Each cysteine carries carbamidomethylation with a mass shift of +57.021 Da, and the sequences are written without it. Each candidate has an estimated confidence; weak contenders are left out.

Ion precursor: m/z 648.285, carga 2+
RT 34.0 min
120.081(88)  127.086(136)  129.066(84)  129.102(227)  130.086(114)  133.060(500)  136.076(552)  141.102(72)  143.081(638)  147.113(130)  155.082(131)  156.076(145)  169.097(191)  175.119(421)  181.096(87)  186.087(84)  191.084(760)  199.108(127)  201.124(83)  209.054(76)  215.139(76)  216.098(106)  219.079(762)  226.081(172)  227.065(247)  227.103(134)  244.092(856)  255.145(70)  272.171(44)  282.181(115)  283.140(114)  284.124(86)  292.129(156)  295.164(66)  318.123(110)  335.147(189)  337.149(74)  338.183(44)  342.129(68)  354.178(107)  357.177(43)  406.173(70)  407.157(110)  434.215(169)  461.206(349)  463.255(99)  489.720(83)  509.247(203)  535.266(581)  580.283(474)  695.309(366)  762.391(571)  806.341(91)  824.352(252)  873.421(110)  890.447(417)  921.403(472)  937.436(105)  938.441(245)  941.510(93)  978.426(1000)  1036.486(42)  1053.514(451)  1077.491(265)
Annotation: internal GP-CO 127.086 | internal AG 129.066 | Y immonium 136.076 | internal GP 155.082 | y1 175.119 | a2 191.084 | internal PE-CO 199.108 | b2 219.079 | internal PE 227.103 | internal GPE 284.124 | y2 338.183 | internal PED 342.129 | internal AGNY 406.173 | y8++ 461.206 | y9++ 489.720 | y4 509.247 | y5 580.283 | y6 695.309 | y7-H2O 806.341 | y7 824.352 | y8 921.403 | y9 978.426 | y10 1077.491
Best hit: SMVGPEDAGNYR (almost certain)
Modifications: none
Monoisotopic mass: 1294.5612 Da
Protein: Izumo sperm-egg fusion protein 1 (Izumo1, Q9D9J7)
Organism: Mus musculus
Order not shown by the fragments: S1-M2, G9-N10
Likely interfering peptide: DQYQNITVCR/2 at m/z 648.80, with b2 244.092 | y2 335.147 | b3 407.157 | y3 434.215 | y4 535.266 | y6 762.391 | y7 890.447 | y8 1053.514

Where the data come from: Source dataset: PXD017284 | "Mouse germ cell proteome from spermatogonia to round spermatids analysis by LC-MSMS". The biological source of the sample is Mus musculus. Recorded for this sample: material: male germ cells; time: round spermatids; fraction: fraction 1. Enzymatic digestion was performed using trypsin. Spectra from Q Exactive HF, fragmentation method HCD.